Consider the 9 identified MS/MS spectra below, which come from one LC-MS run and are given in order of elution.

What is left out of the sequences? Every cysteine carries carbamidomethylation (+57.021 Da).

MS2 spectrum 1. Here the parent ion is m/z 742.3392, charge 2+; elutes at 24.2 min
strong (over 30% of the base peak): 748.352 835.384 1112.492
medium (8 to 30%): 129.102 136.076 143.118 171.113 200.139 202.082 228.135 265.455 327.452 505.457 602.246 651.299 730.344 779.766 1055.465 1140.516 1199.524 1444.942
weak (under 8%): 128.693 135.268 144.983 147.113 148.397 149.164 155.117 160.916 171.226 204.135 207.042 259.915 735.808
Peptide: VANSGGYSPPDYEK, probability 99%
Chemical formula: C65H94N16O24
Backbone bonds with an ion: 8 of 13
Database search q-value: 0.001
Source protein: Hypothetical lipoprotein (Fjoh_1874, A5FIR7)
Precursor neutral mass: 1482.664 Da
Termini: one end was not made by the enzyme
Residues whose order the peaks leave open: V1-A2, G6-Y7, P10-E13
Peak labels: 147.113 is y1, 651.299 is y5, 748.352 is y6, 835.384 is y7, 1055.465 is y9, 1112.492 is y10, 1199.524 is y11, 171.113 is b2, 129.102 is y1-H2O, 730.344 is y6-H2O, 143.118 is a2, 202.082 is int(NS), 602.246 is int(PPDYE), 136.076 is imm Y

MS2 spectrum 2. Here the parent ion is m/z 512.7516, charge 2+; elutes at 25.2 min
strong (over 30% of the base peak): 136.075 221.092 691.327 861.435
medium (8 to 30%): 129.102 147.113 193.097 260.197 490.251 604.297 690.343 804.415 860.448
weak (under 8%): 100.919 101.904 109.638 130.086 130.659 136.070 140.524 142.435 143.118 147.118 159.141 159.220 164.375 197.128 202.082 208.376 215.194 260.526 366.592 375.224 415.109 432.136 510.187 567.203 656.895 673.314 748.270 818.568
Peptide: YGLSNN(+0.98)DIK, probability 95%
Chemical formula: C44H69N11O17
Backbone bonds with an ion: 8 of 8
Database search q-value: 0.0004
Source protein: VWFA domain-containing protein (Fjoh_2058, A5FI82)
Precursor neutral mass: 1023.489 Da
Residues whose order the peaks leave open: none
Peak labels: 147.113 is y1, 260.197 is y2, 375.224 is y3, 490.251 is y4, 604.297 is y5, 691.327 is y6, 804.415 is y7, 861.435 is y8, 221.092 is b2, 129.102 is y1-H2O, 130.086 is y1-NH3, 673.314 is y6-H2O, 748.270 is b7-NH3, 193.097 is a2, 202.082 is int(SN), 432.136 is int(SNN(+0.98)D), 136.075 is imm Y

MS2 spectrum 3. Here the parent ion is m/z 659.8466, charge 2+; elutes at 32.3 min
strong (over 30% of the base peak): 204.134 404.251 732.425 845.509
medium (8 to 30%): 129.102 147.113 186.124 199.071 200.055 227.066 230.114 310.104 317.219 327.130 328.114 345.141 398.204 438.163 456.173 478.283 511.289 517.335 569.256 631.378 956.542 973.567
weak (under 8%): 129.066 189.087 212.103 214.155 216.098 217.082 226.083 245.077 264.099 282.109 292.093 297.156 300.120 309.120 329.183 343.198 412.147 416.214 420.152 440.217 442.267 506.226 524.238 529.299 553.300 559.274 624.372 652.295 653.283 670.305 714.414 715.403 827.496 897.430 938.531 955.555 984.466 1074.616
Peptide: EN(+0.98)TQLTNLSIGK, probability 95%
Chemical formula: C55H95N15O22
Backbone bonds with an ion: 10 of 11
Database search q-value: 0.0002
Source protein: Secretion system C-terminal sorting domain-containing protein (Fjoh_1188, A5FKP5)
Precursor neutral mass: 1317.679 Da
Residues whose order the peaks leave open: E1-N2
Peak labels: 147.113 is y1, 204.134 is y2, 317.219 is y3, 404.251 is y4, 517.335 is y5, 631.378 is y6, 732.425 is y7, 845.509 is y8, 973.567 is y9, 1074.616 is y10, 245.077 is b2, 129.102 is y1-H2O, 186.124 is y2-H2O, 714.414 is y7-H2O, 715.403 is y7-NH3, 827.496 is y8-H2O, 955.555 is y9-H2O, 956.542 is y9-NH3, 478.283 is y9-H2O^2+, 529.299 is y10-NH3^2+, 227.066 is b2-H2O, 328.114 is b3-H2O, 456.173 is b4-H2O, 569.256 is b5-H2O, 670.305 is b6-H2O, 897.430 is b8-H2O, 984.466 is b9-H2O, 217.082 is a2, 212.103 is int(TQ-H2O), 216.098 is int(TN), 230.114 is int(TQ), 327.130 is int(N(+0.98)TQ-H2O), 329.183 is int(LTN), 343.198 is int(TQL), 345.141 is int(N(+0.98)TQ), 416.214 is int(TNLS), 442.267 is int(LTNL)

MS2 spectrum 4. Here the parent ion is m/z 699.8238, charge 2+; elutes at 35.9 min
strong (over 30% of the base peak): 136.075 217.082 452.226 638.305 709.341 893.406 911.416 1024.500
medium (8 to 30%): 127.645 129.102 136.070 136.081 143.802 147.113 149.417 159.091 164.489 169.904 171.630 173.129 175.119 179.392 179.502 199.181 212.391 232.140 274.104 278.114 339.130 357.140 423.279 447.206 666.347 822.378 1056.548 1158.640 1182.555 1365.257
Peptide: TDGTLW(+15.99)AWGYGR, probability 90%
Chemical formula: C64H87N17O19
Backbone bonds with an ion: 9 of 11
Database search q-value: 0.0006
Source protein: Regulator of chromosome condensation, RCC1 (Fjoh_1189, A5FKP6)
Precursor neutral mass: 1397.633 Da
Residues whose order the peaks leave open: T1-D2, G9-Y10
Peak labels: 175.119 is y1, 232.140 is y2, 452.226 is y4, 638.305 is y5, 709.341 is y6, 911.416 is y7, 1024.500 is y8, 217.082 is b2, 274.104 is b3, 357.140 is b4-H2O, 278.114 is int(GYG), 136.075 is imm Y, 159.091 is imm W

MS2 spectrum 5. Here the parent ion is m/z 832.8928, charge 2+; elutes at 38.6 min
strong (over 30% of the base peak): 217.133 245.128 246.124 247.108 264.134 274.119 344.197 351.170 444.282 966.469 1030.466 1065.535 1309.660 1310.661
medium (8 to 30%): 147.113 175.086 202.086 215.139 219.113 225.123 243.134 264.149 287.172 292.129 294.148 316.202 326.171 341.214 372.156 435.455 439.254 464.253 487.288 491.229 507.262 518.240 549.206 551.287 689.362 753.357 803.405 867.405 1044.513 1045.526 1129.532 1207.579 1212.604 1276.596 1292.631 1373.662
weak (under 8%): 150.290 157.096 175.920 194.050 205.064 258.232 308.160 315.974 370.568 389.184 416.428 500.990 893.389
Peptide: QYPFVYNW(+15.99)SIGM(+15.99)K, probability 90%
Chemical formula: C79H109N17O21S
Backbone bonds with an ion: 11 of 12
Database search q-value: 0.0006
Source protein: YD repeat protein (Fjoh_0606, A5FMC0)
Precursor neutral mass: 1663.771 Da
Residues whose order the peaks leave open: Q1-Y2
Peak labels: 147.113 is y1, 294.148 is y2, 351.170 is y3, 464.253 is y4, 551.287 is y5, 753.357 is y6, 867.405 is y7, 1030.466 is y8, 1129.532 is y9, 1276.596 is y10, 1373.662 is y11, 292.129 is b2, 389.184 is b3, 287.172 is y3-CH4SO, 487.288 is y5-CH4SO, 689.362 is y6-CH4SO, 803.405 is y7-CH4SO, 966.469 is y8-CH4SO, 1065.535 is y9-CH4SO, 1212.604 is y10-CH4SO, 1309.660 is y11-CH4SO, 274.119 is b2-H2O, 372.156 is b3-NH3, 518.240 is b4-H2O, 264.134 is a2, 344.197 is int(PFV), 507.262 is int(YPFV), 1310.661 is y11-CH4SO isotope

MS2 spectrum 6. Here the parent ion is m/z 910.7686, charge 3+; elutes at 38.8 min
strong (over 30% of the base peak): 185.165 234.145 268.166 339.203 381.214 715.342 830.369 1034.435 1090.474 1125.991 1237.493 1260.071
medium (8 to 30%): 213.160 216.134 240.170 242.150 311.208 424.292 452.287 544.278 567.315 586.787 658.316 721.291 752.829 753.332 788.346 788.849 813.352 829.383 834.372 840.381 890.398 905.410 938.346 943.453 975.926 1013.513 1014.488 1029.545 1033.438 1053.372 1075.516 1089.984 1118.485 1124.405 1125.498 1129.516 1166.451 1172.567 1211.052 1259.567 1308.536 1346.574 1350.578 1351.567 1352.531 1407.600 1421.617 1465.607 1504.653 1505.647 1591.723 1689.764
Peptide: IVPGIALNGDRYNGCDAIN(+0.98)GNYFSK selected as M+1, probability 90%
Chemical formula: C119H181N33O39S
Backbone bonds with an ion: 15 of 24
Source protein: T9SS type B sorting domain-containing protein (Fjoh_4934, A5FA40)
Precursor neutral mass: 2729.284 Da (M+1 peak)
Residues whose order the peaks leave open: I1-V2, P3-I5, N8-D10, R11-N13, G14-C15, S24-K25
Peak labels: 234.145 is y2, 381.214 is y3, 544.278 is y4, 658.316 is y5, 715.342 is y6, 830.369 is y7, 943.453 is y8, 1014.488 is y9, 1129.516 is y10, 1346.574 is y12, 890.398 is y15^2+, 1033.438 is y18^2+, 1089.984 is y19^2+, 1125.498 is y20^2+, 213.160 is b2, 216.134 is y2-H2O, 185.165 is a2, 242.150 is int(GIA), 268.166 is int(PGI), 339.203 is int(PGIA), 452.287 is int(PGIAL), 1125.991 is y20^2+ isotope

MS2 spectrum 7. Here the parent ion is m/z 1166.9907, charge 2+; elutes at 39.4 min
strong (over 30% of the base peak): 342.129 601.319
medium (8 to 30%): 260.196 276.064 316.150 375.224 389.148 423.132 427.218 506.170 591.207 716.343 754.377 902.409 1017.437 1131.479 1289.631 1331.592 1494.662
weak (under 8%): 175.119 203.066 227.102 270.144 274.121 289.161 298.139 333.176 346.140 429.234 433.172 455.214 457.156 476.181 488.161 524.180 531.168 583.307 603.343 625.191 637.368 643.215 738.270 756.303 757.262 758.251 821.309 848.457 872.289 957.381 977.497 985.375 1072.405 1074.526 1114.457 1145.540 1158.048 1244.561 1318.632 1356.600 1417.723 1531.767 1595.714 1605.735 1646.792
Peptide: SDICDFTYSINN(+0.98)GEDPEDIK, probability 99%
Chemical formula: C98H145N23O41S
Backbone bonds with an ion: 15 of 19
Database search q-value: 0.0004
Source protein: YD repeat protein (Fjoh_0606, A5FMC0)
Precursor neutral mass: 2331.967 Da
Residues whose order the peaks leave open: S1-D2, G13-E14, P16-E17, I19-K20
Peak labels: 260.196 is y2, 375.224 is y3, 601.319 is y5, 716.343 is y6, 902.409 is y8, 1017.437 is y9, 1131.479 is y10, 1244.561 is y11, 1331.592 is y12, 1494.662 is y13, 1595.714 is y14, 203.066 is b2, 316.150 is b3, 476.181 is b4, 591.207 is b5, 738.270 is b6, 583.307 is y5-H2O, 1114.457 is y10-NH3, 298.139 is b3-H2O, 821.309 is b7-H2O, 227.102 is int(PE), 274.121 is int(IC), 276.064 is int(CD), 342.129 is int(EDP), 389.148 is int(DIC), 423.132 is int(CDF), 455.214 is int(PEDI), 457.156 is int(DPED), 524.180 is int(CDFT)

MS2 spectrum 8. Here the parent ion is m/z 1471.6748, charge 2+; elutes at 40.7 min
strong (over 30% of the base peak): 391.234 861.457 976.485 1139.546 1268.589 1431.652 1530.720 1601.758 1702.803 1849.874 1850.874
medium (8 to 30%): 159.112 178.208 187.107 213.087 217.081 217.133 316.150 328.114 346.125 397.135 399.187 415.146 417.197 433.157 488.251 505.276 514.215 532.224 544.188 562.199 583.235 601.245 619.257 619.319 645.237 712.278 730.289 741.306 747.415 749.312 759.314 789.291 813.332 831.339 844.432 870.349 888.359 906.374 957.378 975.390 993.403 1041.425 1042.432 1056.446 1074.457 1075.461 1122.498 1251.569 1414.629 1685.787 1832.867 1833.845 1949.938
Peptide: SVETDSETGSVFTAVYEYDNKNNPFK selected as M+1, probability 99%
Chemical formula: C129H189N31O48
Backbone bonds with an ion: 20 of 25
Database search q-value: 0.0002
Source protein: Hypothetical lipoprotein (Fjoh_1896, A5FIN7)
Precursor neutral mass: 2941.335 Da (M+1 peak)
Residues whose order the peaks leave open: S1-V2, E7-G9, P24-K26
Peak labels: 391.234 is y3, 505.276 is y4, 619.319 is y5, 747.415 is y6, 861.457 is y7, 976.485 is y8, 1139.546 is y9, 1268.589 is y10, 1431.652 is y11, 1530.720 is y12, 1601.758 is y13, 1702.803 is y14, 1849.874 is y15, 187.107 is b2, 316.150 is b3, 417.197 is b4, 532.224 is b5, 619.257 is b6, 906.374 is b9, 993.403 is b10, 488.251 is y4-NH3, 844.432 is y7-NH3, 1251.569 is y10-NH3, 1414.629 is y11-NH3, 1685.787 is y14-NH3, 399.187 is b4-H2O, 514.215 is b5-H2O, 601.245 is b6-H2O, 730.289 is b7-H2O, 831.339 is b8-H2O, 888.359 is b9-H2O, 975.390 is b10-H2O, 1074.457 is b11-H2O, 159.112 is a2, 217.081 is int(TD), 328.114 is int(ETD-H2O), 346.125 is int(ETD), 433.157 is int(ETDS), 1075.461 is b11-H2O isotope, 1850.874 is y15 isotope

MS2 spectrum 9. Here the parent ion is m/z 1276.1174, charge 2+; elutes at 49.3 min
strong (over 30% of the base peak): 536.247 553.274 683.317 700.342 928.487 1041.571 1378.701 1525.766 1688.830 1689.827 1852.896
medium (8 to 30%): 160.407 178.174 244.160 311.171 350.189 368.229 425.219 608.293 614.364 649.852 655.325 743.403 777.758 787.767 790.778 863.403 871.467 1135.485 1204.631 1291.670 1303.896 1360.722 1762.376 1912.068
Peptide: (+26.02)-LGNNQFYYFSSYLGGAETGAPLR, probability 85%
Backbone bonds with an ion: 14 of 22
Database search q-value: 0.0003
Source protein: RagB/SusD domain protein (Fjoh_4254, A5FC07)
Precursor neutral mass: 2550.220 Da
Residues whose order the peaks leave open: L1-N3, G15-A16, T18-R23
Peak labels: 614.364 is y6, 743.403 is y7, 871.467 is y9, 928.487 is y10, 1041.571 is y11, 1204.631 is y12, 1291.670 is y13, 1378.701 is y14, 1525.766 is y15, 1688.830 is y16, 311.171 is b3, 425.219 is b4, 553.274 is b5, 700.342 is b6, 863.403 is b7, 368.229 is y3-NH3, 536.247 is b5-NH3, 683.317 is b6-NH3, 1689.827 is y16 isotope

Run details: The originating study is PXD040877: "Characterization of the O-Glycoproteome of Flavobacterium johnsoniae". Organism(s): Flavobacterium johnsoniae UW101. Conditions of this sample: strain: UW101; extract: SDS-PAGE gel bands, trypsin digest. The proteins underwent trypsin digestion. These spectra were measured on Orbitrap Fusion Lumos.